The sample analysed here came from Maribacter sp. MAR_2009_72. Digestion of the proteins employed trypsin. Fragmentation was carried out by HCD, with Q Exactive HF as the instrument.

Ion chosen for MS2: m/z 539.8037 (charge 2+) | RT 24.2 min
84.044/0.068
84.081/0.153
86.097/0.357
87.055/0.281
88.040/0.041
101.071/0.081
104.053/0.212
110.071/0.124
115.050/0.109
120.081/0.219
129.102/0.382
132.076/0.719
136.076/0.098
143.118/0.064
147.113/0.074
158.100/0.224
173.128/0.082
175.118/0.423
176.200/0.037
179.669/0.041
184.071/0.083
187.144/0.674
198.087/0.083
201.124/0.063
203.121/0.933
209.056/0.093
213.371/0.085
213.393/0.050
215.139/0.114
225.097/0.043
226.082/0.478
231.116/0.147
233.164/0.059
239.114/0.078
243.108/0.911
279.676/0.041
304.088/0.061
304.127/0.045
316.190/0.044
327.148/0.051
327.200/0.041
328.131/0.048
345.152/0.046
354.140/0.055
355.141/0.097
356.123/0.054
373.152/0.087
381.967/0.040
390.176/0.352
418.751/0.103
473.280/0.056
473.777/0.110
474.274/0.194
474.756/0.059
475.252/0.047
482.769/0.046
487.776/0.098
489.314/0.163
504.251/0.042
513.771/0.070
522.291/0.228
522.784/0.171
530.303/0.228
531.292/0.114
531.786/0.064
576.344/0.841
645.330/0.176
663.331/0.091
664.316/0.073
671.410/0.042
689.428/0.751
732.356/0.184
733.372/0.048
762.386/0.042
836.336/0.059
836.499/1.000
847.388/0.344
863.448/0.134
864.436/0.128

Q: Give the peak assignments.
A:
175.118	y1
489.314	y4
576.344	y5
689.428	y6
836.499	y7
418.751	y7²⁺
243.108	b2
390.176	b3
473.777	y8-H2O²⁺
225.097	b2-H2O
226.082	b2-NH3
373.152	b3-NH3
87.055	a1
531.292	precursor-NH3²⁺
173.128	int(LS-CO)
201.124	int(LS)
84.044	imm(Q-NH3)
84.081	imm(K-NH3)
86.097	imm(L/I)
101.071	imm(Q)
120.081	imm(F)

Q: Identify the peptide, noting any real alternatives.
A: NQFLSSVKR
Probability correct: 0.99

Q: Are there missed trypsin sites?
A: Yes: after K8 (1 in all).

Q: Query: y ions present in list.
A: y1, y4, y5, y6 and y7.